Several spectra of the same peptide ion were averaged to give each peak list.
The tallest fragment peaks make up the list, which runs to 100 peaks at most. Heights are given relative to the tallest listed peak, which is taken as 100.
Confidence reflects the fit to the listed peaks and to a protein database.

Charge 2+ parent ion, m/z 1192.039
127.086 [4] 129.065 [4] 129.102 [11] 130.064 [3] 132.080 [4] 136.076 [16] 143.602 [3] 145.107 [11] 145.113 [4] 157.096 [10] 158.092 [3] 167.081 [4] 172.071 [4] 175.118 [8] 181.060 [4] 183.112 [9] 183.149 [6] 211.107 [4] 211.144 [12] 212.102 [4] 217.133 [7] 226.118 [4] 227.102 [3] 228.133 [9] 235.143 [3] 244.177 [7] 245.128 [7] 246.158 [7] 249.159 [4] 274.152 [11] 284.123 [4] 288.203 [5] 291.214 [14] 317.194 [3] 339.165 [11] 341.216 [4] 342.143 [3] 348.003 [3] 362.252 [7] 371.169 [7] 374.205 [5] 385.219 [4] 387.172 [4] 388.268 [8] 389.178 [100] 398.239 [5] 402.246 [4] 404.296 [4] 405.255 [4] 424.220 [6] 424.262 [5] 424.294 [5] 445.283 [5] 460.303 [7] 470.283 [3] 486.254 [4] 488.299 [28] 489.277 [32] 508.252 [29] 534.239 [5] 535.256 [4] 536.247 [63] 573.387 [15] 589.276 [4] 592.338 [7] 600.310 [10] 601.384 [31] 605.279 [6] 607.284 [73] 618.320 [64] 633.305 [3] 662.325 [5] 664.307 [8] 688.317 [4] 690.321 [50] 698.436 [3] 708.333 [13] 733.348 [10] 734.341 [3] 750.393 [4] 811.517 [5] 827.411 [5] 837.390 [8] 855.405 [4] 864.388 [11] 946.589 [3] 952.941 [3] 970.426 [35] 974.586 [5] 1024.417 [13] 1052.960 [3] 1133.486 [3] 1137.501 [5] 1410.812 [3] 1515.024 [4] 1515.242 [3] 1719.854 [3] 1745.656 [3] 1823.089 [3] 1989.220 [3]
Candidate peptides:
1. (itraq4)-EDFATFDYILC(cam)MDESNLR, 99%
Modified residues: an iTRAQ 4-plex tag on the N-terminus and carbamidomethylation on C11
Theoretical neutral mass: 2382.0630 Da
Intensity explained: 60%
Cleavages seen: 17 of 17
Assigned peaks:
Y immonium 136.076
whole tag 145.107
y1-NH3 158.092
y1 175.118
internal NL 228.133
a1 246.158
b1 274.152
y2 288.203
b2-H2O 371.169
y3-NH3 385.219
b2 389.178
y3 402.246
y4 489.277
a3 508.252
b3 536.247
b4-H2O 589.276
y5-H2O 600.310
b4 607.284
y5 618.320
b5-H2O 690.321
b5 708.333
y6 733.348
y6 isotope 734.341
a6 827.411
b6-H2O 837.390
b6 855.405
y7 864.388
b7 970.426
y8 1024.417
b8 1133.486
y9 1137.501

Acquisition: Sample species: Plasmodium falciparum. Note that fragmentation was by HCD.